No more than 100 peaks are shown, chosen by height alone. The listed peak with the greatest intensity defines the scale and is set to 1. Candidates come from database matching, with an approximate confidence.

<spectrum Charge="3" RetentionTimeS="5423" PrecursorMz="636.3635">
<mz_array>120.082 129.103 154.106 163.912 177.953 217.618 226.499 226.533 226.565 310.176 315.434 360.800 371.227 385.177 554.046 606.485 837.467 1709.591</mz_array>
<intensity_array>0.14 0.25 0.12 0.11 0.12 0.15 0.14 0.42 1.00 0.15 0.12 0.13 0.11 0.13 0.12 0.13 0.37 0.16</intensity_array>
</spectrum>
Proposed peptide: KLESLIGSEIDLSVLYK
Posterior probability: 60%
Peak identities: 129.103 is y_1-H2O, 310.176 is y_2, 371.227 is b_3, 837.467 is y_7

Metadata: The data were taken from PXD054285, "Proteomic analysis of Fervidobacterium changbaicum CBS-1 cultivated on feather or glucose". Origin (species): Fervidobacterium changbaicum. The sample: strain: CBS-1; genome: CP026721. Digest: trypsin. The measurements were made on Orbitrap Exploris 480.